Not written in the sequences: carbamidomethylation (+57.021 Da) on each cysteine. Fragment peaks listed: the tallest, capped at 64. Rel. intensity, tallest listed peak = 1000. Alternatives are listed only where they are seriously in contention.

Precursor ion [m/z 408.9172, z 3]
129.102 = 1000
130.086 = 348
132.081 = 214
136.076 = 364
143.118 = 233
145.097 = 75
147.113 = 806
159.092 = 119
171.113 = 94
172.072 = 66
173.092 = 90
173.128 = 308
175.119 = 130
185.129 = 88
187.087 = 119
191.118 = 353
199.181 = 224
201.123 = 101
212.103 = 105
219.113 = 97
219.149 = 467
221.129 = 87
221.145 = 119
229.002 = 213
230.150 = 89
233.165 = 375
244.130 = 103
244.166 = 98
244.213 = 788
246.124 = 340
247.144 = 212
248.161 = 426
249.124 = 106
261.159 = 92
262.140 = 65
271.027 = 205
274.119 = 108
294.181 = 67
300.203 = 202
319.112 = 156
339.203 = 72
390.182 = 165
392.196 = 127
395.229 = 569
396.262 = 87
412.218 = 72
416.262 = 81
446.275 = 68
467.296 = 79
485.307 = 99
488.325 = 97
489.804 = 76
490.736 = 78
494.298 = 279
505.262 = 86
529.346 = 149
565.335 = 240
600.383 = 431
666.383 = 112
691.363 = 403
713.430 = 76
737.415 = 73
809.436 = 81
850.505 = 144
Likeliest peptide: FVKLATAVFTK
Probability: 99%
Theoretical neutral mass: 1223.7278 Da
Precursor error: +1.6 ppm
Taxon: Entamoeba histolytica
Precursor neutral mass: 1223.730 Da
Fragment assignments:
y1 147.113
y2 248.161
y3 395.229
y4 494.298
y5 565.335
y6 666.383
y7 737.415
y8 850.505
y9++ 489.804
b2 247.144
b4 488.325
y1-H2O 129.102
y1-NH3 130.086
y2-H2O 230.150
b7-H2O 713.430
a2 219.149
int ATA 244.130

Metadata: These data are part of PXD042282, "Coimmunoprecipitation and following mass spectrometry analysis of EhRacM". Species: Entamoeba histolytica HM-1:IMSS. Sample details: strain: HM-1:IMSS; material: trophozoites; genotype: HA-EhRacM overexpression; treatment: DSP crosslinking; medium: BIS medium; extract: anti-HA co-immunoprecipitation eluate. Digestion enzyme: trypsin. Acquisition was done on Orbitrap Fusion Lumos.